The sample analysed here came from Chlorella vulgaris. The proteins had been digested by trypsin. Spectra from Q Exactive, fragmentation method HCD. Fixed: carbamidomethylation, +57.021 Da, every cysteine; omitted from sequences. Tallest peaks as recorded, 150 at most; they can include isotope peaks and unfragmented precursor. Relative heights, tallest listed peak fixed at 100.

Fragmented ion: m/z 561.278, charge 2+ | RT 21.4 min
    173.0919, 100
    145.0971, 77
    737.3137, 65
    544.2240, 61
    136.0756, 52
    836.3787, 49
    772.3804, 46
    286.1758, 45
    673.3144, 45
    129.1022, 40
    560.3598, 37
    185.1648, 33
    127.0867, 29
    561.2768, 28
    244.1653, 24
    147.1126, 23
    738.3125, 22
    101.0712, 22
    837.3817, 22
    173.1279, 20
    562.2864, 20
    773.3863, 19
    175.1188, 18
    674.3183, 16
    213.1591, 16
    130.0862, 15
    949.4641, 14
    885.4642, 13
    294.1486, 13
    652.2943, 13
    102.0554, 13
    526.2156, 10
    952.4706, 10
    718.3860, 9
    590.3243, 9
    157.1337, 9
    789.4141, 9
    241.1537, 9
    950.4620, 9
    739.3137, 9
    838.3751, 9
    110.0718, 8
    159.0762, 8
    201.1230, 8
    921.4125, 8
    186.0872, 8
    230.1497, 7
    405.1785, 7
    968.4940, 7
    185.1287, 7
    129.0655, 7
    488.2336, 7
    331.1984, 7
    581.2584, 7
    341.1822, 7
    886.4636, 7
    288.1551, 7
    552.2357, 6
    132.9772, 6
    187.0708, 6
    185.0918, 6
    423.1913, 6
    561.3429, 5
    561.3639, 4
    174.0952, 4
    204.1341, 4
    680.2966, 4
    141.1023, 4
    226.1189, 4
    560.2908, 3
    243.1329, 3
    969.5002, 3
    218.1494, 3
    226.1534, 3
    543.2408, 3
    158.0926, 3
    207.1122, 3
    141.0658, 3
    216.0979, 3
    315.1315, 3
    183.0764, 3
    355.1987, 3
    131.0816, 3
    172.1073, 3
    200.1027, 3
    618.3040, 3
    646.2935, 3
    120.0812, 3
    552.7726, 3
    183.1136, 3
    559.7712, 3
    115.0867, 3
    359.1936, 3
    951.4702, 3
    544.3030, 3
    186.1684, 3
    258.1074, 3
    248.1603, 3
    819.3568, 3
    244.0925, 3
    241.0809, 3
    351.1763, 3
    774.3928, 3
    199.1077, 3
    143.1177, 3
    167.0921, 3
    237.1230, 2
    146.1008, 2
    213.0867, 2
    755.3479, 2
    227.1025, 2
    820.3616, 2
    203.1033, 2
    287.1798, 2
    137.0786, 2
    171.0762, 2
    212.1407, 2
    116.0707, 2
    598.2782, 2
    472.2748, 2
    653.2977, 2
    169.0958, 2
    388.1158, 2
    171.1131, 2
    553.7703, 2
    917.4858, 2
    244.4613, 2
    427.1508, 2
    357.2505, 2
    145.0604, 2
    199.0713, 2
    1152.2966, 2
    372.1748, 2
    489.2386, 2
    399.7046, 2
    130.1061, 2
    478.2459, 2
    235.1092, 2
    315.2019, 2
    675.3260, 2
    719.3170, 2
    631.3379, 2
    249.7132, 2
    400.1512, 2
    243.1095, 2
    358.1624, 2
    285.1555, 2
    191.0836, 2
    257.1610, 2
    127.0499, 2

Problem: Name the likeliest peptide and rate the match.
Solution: TAIVGQEEM(+15.99)K
Conf.: almost certain, 99%

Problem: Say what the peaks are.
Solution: 173.0919 is b(2)+; 145.0971 is a(2)+; 737.3137 is y(6)+; 836.3787 is y(7)+; 772.3804 is y(7)-CH4SO+; 286.1758 is b(3)+; 673.3144 is y(6)-CH4SO+; 129.1022 is y(1)-H2O+; 561.2768 is parent++; 147.1126 is y(1)+; 738.3125 is y(6)+ M+1; 101.0712 is imm Q; 837.3817 is y(7)+ M+1; 773.3863 is y(7)-CH4SO+ M+1; 674.3183 is y(6)-CH4SO+ M+1; 130.0862 is y(1)-NH3+; 949.4641 is y(8)+; 885.4642 is y(8)-CH4SO+; 294.1486 is y(2)+; 102.0554 is imm E; 950.4620 is y(8)+ M+1; 739.3137 is y(6)+ M+2; 230.1497 is y(2)-CH4SO+; 405.1785 is y(3)-H2O+; 488.2336 is y(4)-CH4SO+; 886.4636 is y(8)-CH4SO+ M+1; 552.2357 is y(4)+; 423.1913 is y(3)+; 174.0952 is b(2)+ M+1; 680.2966 is y(5)+; 315.1315 is int(GQE); 359.1936 is y(3)-CH4SO+; 951.4702 is y(8)+ M+2; 819.3568 is y(7)-NH3+; 774.3928 is y(7)-CH4SO+ M+2; 146.1008 is a(2)+ M+1; 820.3616 is y(7)-NH3+ M+1; 287.1798 is b(3)+ M+1; 489.2386 is y(4)-CH4SO+ M+1; 130.1061 is y(1)-H2O+ M+1; 675.3260 is y(6)-CH4SO+ M+2; 285.1555 is int(VGQ)

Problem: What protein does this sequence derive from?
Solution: Magnesium-chelatase subunit ChlI (chlI, P56304), residues 19 to 28.

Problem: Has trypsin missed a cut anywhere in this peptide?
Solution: Zero.

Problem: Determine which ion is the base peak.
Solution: The ion observed at m/z 173.0919 is b(2)+. It represents the first 2 residues (TA), charge 1+.